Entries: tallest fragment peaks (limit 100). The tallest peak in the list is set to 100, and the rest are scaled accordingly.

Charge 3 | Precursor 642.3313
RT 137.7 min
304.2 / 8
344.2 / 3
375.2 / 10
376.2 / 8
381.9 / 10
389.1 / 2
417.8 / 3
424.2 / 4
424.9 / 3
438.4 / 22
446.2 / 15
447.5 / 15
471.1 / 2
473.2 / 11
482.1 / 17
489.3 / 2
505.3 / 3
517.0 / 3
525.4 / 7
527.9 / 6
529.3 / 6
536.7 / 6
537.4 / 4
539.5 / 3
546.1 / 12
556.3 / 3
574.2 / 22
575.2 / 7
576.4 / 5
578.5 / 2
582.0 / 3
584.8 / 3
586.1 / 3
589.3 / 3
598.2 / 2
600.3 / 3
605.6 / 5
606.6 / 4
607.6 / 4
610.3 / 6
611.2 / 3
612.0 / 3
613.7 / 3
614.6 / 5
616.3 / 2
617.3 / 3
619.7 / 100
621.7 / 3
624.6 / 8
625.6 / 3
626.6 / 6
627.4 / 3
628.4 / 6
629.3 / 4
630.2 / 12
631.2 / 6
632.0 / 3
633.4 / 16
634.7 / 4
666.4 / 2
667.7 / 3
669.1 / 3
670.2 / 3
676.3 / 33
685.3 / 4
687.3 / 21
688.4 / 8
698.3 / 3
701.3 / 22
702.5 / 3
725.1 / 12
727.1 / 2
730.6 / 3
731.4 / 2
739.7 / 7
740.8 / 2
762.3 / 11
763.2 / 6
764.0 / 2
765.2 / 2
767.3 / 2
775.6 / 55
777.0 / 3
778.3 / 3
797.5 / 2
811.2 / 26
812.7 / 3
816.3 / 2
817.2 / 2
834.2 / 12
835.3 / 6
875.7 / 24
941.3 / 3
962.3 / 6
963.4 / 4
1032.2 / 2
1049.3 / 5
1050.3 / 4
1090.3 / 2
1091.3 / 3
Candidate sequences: {"[+229.1629]-QM[+15.9949]EQISQFLQAAER picked at isotope +1": 0.90, "[+229.1629]-AATDFVQEM[+15.9949]RAVGER": 0.05}
Modifications: a TMT 6/10/11-plex tag on the N-terminus and oxidation on M2
Molecular formula: C79[13C]4H135N22[15N]O27S
Theoretical neutral mass: 1922.9723 Da
Bond coverage: 10 of 13
Measured neutral mass: 1923.972 Da (M+1 peak)
Identified fragments for the leading candidate: y2 at 304.2; y3 at 375.2; y4 at 446.2; y5 at 574.2; y6 at 687.3; b2 at 505.3; b4 at 762.3; b4 2+ at 381.9; b5 2+ at 438.4; b7 2+ at 546.1; b8 2+ at 619.7; b9 2+ at 676.3; b11 2+ at 775.6; b12 2+ at 811.2; b13 2+ at 875.7; y5-H2O at 556.3; y12-H2O 2+ at 701.3; b3-H2O at 616.3; y5 13C at 575.2; y6 13C at 688.4; b4 13C at 763.2

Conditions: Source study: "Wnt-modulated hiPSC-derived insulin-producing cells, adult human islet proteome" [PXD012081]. The sample was obtained from Homo sapiens. Sample conditions: run type: fraction series; material: hiPSC-derived pancreatic endocrine cells and adult pancreatic islets (mixed in TMT pool); extract: basic pH reversed-phase peptide fraction. Digestion protease: trypsin. These are CID spectra acquired on Orbitrap Fusion. Fragment tolerance: 0.5 m/z.